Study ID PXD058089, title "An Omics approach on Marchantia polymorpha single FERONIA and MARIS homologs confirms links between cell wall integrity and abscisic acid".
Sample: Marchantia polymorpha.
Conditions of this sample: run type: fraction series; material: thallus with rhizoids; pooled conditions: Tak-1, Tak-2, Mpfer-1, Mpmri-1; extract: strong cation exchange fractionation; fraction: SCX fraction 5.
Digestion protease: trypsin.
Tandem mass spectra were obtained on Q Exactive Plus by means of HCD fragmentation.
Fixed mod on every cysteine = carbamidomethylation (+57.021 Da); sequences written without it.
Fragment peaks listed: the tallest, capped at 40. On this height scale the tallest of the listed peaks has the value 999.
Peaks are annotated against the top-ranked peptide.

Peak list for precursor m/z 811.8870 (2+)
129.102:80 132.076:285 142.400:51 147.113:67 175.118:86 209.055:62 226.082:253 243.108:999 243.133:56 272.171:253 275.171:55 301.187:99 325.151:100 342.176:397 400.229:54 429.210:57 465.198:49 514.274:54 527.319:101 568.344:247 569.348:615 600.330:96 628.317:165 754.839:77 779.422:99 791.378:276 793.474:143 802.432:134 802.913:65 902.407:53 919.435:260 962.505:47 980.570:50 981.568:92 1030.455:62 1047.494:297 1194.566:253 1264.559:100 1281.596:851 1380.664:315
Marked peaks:
y1 175.118
y2 272.171
y3 400.229
y4 514.274
y5 628.317
y6 791.378
y7 919.435
y8 1047.494
y9 1194.566
y10 1281.596
y11 1380.664
b2 243.108
b3 342.176
b4 429.210
y7-NH3 902.407
y10-NH3 1264.559
b2-NH3 226.082
b3-NH3 325.151
Best candidate: NQVSFQQYNNQPR (high, 99%)
Chemical formula: C69H103N23O23
Theoretical neutral mass: 1621.7597 Da
Explained intensity: 65%
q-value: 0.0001
Measured neutral mass: 1621.759 Da
Stretches of unproven order: N1-Q2